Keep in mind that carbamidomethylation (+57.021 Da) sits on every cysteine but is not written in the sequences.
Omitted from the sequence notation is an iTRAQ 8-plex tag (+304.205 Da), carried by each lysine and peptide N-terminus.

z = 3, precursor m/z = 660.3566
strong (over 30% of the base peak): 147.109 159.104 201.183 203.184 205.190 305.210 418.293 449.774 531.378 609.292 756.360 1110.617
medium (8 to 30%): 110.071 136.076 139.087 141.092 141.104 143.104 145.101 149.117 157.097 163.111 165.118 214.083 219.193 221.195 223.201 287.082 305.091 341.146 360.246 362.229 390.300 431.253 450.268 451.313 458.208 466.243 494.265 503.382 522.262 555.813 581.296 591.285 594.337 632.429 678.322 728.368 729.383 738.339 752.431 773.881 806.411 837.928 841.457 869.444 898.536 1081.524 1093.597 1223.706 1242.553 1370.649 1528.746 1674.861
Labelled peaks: y1 +K at 451.31, y4 +QYR at 898.54, y4²⁺ at 449.77, y6 +PD at 1110.62, y6²⁺ at 555.81, y7 +L at 1223.71, b1 +G at 362.23, b2 +C at 522.26, b3 +S at 609.29, b4 +F at 756.36, b5 +L at 869.44, b7 +PD at 1081.52, b10 +QYR at 1528.75, y6-NH3 at 1093.60, b3-H2O at 591.29, a2 at 494.27, a3 at 581.30, a4 at 728.37, internal PDQ at 341.15, imm Y at 136.08, intact tag at 305.21
Likeliest peptide: GCSFLPDQYRK
Confidence: near certain
Not ruled out: none found
Calculated monoisotopic mass: 1978.0556 Da | Mass error: -3.8 ppm | Bond coverage: 7 of 10 | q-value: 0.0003 | Precursor neutral mass: 1978.048 Da

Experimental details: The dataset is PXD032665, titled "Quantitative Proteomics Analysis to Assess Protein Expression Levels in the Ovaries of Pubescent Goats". The sample analysed here came from Capra hircus. Proteolytic enzyme: trypsin. The mass spectrometer used for acquisition was Q Exactive HF.